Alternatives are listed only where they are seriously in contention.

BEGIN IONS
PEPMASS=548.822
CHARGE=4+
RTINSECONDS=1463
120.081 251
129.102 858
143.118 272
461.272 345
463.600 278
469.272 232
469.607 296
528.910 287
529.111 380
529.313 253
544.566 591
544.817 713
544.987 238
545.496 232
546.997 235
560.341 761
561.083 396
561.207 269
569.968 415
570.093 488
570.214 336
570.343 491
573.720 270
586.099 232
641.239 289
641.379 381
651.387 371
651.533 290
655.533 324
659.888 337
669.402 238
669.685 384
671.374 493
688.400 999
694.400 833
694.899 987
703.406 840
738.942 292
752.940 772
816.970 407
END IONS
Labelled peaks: 461.272 (y4); 560.341 (y5 +V); 688.400 (y6 +Q); 129.102 (b2^2 +KK); 659.888 (b12^2); 703.406 (b13^2 +S); 469.272 (b13^3); 752.940 (b14^2 +V); 816.970 (b15^2 +Q); 544.987 (b15^3); 671.374 (y6-NH3); 694.400 (b13-H2O^2); 694.899 (b13-NH3^2); 544.566 (precursor-NH3^4); 469.607 (b13^3 13C); 544.817 (precursor-NH3^4 13C)
Potential peptides:
  KKKRGSYRGGSISVQVNSIK (0.90)
Mods: none | Calculated monoisotopic mass: 2191.2549 Da | Intensity explained: 56% | Species: Homo sapiens | Observed mass: 2191.259 Da | Residues the ladder does not order: K3-I12, N17-K20

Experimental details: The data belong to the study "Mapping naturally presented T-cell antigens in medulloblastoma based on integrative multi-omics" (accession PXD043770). Material from Homo sapiens was analysed. Sample conditions: material: brain tumor tissue; clinical group: medulloblastoma; extract: HLA class II immunoprecipitation (Tü39 and L243). Data were acquired on peptides that had not been treated with a protease. Note that the data were acquired on Orbitrap Fusion Lumos with HCD fragmentation.